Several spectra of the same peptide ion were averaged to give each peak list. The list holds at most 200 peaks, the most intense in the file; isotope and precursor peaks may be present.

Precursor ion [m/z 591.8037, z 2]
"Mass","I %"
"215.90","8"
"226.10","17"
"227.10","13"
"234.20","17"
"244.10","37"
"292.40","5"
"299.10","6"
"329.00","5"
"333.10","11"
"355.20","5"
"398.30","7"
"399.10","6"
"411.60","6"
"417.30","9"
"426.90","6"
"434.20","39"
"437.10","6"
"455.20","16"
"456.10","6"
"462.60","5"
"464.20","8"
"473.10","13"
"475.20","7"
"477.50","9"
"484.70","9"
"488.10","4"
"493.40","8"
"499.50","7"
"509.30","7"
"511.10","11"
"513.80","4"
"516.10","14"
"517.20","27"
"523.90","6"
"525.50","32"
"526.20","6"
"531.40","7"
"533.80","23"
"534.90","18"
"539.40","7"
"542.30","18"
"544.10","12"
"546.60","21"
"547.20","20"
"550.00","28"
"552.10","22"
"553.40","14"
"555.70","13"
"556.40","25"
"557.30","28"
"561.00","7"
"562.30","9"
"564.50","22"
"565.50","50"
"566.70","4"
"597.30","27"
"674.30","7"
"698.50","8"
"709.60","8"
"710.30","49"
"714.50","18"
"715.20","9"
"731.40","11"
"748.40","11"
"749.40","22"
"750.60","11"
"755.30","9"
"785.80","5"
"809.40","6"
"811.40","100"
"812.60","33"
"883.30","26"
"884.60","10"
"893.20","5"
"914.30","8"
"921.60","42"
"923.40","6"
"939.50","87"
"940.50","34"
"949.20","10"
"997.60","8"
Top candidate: DQQTIYTVSK [99%]
Mods: none
Formula: C51H83N13O19
Calculated monoisotopic mass: 1181.5928 Da
Share of listed intensity explained: 40%
Cleavages seen: 7 of 9
Taxon: Schizosaccharomyces pombe
Peak labels:
226.10 → b2-H2O
234.20 → y2
244.10 → b2
299.10 → y5 2+
333.10 → y3
355.20 → b3-NH3
434.20 → y4
455.20 → b4-H2O
473.10 → b4
597.30 → y5
710.30 → y6
731.40 → b6-H2O
749.40 → b6
750.60 → b6 iso1
811.40 → y7
812.60 → y7 iso1
939.50 → y8
940.50 → y8 iso1

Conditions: Sample source (organism): Schizosaccharomyces pombe. Peptides were fragmented with CID. Fragment m/z values are accurate only to about 0.5.